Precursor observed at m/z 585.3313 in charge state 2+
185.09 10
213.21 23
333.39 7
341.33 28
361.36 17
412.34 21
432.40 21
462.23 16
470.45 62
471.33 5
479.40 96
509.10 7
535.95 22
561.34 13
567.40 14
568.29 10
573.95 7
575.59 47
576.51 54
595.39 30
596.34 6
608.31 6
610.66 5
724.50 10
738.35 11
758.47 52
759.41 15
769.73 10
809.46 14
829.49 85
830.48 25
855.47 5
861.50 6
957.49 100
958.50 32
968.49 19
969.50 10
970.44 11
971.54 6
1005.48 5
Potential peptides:
1) VLQAYYATIK (0.99)
Chemical formula: C56H88N12O15
Matched intensity: 77%
Measured neutral mass: 1168.648 Da
Order not shown by the fragments: T8-K10
Matched peaks:
m/z 957.49: y(8)
m/z 479.40: y(8)^2+
m/z 829.49: y(7)
m/z 470.45: y(8)-H2O^2+
m/z 576.51: prec-H2O^2+
m/z 758.47: y(6)
m/z 958.50: y(8) isotope
m/z 595.39: y(5)
m/z 341.33: b(3)
m/z 830.48: y(7) isotope
m/z 213.21: b(2)
m/z 535.95: y(9)^2+
m/z 412.34: b(4)
m/z 432.40: y(4)
m/z 361.36: y(3)
m/z 759.41: y(6) isotope
m/z 809.46: b(7)
m/z 738.35: b(6)
m/z 185.09: a(2)
m/z 596.34: y(5) isotope
m/z 1005.48: b(9)-H2O

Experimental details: Species listed for the study: Bathymodiolus thermophilus and Bathymodiolus azoricus. The sample: material: gill tissue. Proteolysis was carried out with trypsin. MS2 resolution: low (0.5 m/z tolerance).